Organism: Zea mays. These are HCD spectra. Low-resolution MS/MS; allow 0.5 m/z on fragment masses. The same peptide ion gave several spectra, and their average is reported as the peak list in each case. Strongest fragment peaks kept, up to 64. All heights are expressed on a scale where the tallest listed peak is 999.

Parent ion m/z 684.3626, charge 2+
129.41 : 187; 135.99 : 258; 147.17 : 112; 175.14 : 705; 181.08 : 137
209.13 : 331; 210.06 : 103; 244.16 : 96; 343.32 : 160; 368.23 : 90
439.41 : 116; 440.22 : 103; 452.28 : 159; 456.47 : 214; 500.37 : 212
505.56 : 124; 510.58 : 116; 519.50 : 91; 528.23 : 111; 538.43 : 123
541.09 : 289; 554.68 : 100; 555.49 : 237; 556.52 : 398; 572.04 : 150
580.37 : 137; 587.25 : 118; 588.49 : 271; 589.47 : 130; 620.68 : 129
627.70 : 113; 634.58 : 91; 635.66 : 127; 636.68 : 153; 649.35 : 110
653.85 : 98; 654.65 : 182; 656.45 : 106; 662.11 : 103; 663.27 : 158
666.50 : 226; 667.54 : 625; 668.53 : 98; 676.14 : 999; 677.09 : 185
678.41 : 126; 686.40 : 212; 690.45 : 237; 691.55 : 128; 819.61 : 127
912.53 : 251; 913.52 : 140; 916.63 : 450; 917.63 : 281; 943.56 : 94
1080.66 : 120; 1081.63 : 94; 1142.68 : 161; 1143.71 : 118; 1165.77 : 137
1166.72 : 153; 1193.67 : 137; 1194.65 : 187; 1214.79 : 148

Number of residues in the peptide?
Residues: 12.

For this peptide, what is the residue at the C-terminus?
The residue is arginine (R).

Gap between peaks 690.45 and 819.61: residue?
The residue mass of glutamate (E) is 129.04, which matches the gap of 129.16.

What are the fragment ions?
135.99: imm(Y); 175.14: y1; 181.08: a2; 209.13: b2; 452.28: b4; 456.47: y4; 580.37: y10 2+; 678.41: b6; 690.45: y6; 691.55: y6 13C; 819.61: y7; 912.53: b8; 913.52: b8 13C; 916.63: y8; 917.63: y8 13C; 1080.66: b10; 1081.63: b10 13C; 1142.68: y10-NH3; 1143.71: y10-NH3 13C; 1193.67: b11

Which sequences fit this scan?
HASRPEAYPALR - very high

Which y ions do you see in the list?
y1, y4, y6, y7, y8 and y10.

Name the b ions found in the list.
b2, b4, b6, b8, b10 and b11.